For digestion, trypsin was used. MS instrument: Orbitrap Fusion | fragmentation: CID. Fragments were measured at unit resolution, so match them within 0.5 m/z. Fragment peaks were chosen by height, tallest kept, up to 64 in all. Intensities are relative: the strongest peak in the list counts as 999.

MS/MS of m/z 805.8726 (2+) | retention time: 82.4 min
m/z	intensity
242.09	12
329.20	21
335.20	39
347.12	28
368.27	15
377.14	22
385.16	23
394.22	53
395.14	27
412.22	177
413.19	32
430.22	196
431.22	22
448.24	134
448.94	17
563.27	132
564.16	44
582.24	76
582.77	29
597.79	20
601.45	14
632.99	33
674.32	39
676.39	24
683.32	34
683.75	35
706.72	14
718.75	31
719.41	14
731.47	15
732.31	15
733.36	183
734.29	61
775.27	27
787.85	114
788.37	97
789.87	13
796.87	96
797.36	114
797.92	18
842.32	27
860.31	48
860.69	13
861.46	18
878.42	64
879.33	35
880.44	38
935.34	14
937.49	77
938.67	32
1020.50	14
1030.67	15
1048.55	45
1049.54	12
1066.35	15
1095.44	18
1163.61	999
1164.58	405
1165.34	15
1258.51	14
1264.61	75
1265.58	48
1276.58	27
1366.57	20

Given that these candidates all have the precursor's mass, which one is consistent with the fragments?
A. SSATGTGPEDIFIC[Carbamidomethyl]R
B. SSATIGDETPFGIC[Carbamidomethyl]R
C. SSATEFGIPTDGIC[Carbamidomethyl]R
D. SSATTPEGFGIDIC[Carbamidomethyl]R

D, SSATTPEGFGIDIC[Carbamidomethyl]R. The matched b and y ions number 11 for A, 9 for B, 9 for C and 21 for D.

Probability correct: 99%
Fragment ions:
- 329.20: b4-H2O
- 335.20: y2
- 347.12: b4
- 430.22: b5-H2O or y3-H2O
- 448.24: b5 or y3
- 563.27: y4
- 564.16: y4 isotope
- 632.99: y11++
- 674.32: b7
- 676.39: y5
- 683.32: y12++
- 733.36: y6
- 734.29: y6 isotope
- 796.87: parent-H2O++
- 878.42: b9
- 879.33: b9 isotope
- 880.44: y7
- 937.49: y8
- 938.67: y8 isotope
- 1163.61: y10
- 1164.58: y10 isotope
- 1264.61: y11
- 1265.58: y11 isotope
- 1276.58: b13